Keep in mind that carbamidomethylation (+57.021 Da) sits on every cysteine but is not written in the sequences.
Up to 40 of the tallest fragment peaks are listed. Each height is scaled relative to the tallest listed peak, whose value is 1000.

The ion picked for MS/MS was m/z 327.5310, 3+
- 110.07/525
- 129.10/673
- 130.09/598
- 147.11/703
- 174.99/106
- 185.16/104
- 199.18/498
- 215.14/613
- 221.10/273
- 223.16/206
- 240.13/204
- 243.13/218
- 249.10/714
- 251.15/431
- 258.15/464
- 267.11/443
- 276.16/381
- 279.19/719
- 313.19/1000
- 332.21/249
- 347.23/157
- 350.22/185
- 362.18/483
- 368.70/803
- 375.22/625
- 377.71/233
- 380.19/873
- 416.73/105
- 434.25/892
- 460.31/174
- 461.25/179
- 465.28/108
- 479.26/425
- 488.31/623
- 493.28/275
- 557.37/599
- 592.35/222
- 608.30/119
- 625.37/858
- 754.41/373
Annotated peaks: 147.11 y1 +K | 276.16 y2 +E | 375.22 y3 +V | 488.31 y4 +L | 625.37 y5 +H | 313.19 y5^2 | 754.41 y6 +E | 377.71 y6^2 | 434.25 y7^2 +L | 493.28 b4 | 129.10 y1-H2O | 130.09 y1-NH3 | 258.15 y2-H2O | 368.70 y6-H2O^2 | 199.18 a2 | 465.28 a4 | 215.14 internal-LE-CO | 223.16 internal-HL-CO | 243.13 internal-LE | 249.10 internal-EH-H2O | 251.15 internal-HL | 267.11 internal-EH | 350.22 internal-HLV | 362.18 internal-LEH-H2O | 380.19 internal-LEH | 479.26 internal-EHLV | 110.07 immonium H
Sequence: LLEHLVEK
Certainty: 0.99
Modified residues: none
Formula: C45H77N11O13
Mass error: +1.0 ppm
Explained intensity: 82%
Protein match: Mitogen-activated protein kinase kinase kinase 15 (MAP3K15, Q6ZN16)
Protein positions: 1190-1197
Organism: Homo sapiens
Residues the ladder does not order: none

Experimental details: The material is from Homo sapiens. The digesting enzyme was trypsin. Frag. method: HCD.